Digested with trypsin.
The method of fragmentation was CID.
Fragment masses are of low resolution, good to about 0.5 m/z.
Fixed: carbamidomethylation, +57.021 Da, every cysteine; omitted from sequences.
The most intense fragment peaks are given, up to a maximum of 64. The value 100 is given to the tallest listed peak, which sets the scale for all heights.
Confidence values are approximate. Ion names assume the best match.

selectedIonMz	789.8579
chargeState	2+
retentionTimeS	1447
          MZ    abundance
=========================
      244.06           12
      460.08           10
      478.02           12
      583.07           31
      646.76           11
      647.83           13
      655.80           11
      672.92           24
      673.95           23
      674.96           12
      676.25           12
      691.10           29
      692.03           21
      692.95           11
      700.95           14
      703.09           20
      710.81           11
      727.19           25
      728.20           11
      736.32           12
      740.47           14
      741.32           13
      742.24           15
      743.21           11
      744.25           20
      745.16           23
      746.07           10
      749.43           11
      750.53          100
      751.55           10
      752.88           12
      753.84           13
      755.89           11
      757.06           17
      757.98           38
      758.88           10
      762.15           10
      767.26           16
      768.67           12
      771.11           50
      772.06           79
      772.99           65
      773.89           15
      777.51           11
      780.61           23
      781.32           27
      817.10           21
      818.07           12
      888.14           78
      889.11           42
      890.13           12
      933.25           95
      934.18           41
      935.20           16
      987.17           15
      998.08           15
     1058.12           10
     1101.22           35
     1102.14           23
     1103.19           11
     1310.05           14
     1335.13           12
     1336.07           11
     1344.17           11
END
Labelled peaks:
y2 +PK	244.06
y6	703.09
y7 +N	817.10
y8 +A	888.14
y9 +V	987.17
y10 +N	1101.22
b5	478.02
b7 +NV	691.10
b8 +A	762.15
b8-NH3	745.16
p-H2O++	780.61
b8-NH3 isotope	746.07
y7 isotope	818.07
y8 isotope	889.11
y10 isotope	1102.14
Putative peptide: SM[Oxidation]SGVNVANDTDQPK [near certain, 99%]
PTMs: oxidation on M2
Chemical formula: C62H103N19O27S
Cleavages seen: 6 of 14
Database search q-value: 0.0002
Neutral mass: 1577.701 Da